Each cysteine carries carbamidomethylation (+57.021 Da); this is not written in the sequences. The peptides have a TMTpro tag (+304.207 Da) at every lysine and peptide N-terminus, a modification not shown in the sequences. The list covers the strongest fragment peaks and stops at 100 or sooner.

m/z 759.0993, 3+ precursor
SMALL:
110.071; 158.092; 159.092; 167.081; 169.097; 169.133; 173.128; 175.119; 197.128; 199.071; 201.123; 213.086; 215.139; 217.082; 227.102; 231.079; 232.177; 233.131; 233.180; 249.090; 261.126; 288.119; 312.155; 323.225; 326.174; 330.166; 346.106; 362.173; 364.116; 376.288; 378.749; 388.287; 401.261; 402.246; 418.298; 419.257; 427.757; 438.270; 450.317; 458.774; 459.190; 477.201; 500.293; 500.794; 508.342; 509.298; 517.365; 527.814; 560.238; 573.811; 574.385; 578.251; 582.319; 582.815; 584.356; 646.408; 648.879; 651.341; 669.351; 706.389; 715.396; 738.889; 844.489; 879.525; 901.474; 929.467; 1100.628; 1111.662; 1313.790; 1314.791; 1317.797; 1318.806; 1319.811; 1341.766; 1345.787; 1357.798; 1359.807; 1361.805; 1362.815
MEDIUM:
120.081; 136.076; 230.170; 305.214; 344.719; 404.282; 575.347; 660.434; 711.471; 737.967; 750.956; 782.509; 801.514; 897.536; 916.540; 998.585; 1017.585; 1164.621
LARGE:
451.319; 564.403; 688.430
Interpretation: VGNIIDTM(ox)ITDAFLK
Match confidence: high
PTMs: oxidation on M8
Molecular formula: C90[13C]14H173N19[15N]4O30S
Protein's organism: Homo sapiens
Precursor neutral mass: 2274.276 Da
Order not shown by the fragments: G2-N3
Fragment matches:
m/z 120.081: imm(F)
m/z 197.128: int(IT-H2O)
m/z 199.071: int(DT-H2O)
m/z 215.139: int(IT)
m/z 217.082: int(DT)
m/z 231.079: int(TM(ox)-H2O)
m/z 233.131: int(M(ox)I-CO)
m/z 249.090: int(TM(ox))
m/z 261.126: int(M(ox)I)
m/z 288.119: int(TDA)
m/z 305.214: cleaved tag
m/z 312.155: int(IDT-H2O)
m/z 330.166: int(IDT)
m/z 346.106: int(DTM(ox)-H2O)
m/z 362.173: int(TM(ox)I)
m/z 364.116: int(DTM(ox))
m/z 376.288: a1
m/z 404.282: b1
m/z 451.319: y1
m/z 477.201: int(IDTM(ox))
m/z 564.403: y2
m/z 575.347: b3
m/z 660.434: a4
m/z 688.430: b4
m/z 711.471: y3
m/z 782.509: y4
m/z 801.514: b5
m/z 879.525: y5-H2O
m/z 897.536: y5
m/z 916.540: b6
m/z 998.585: y6
m/z 1017.585: b7
m/z 1100.628: b8-CH4SO
m/z 1111.662: y7
m/z 1164.621: b8

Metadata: Organism: Homo sapiens. Protease for the digest: trypsin. These are HCD spectra acquired on Orbitrap Exploris 480.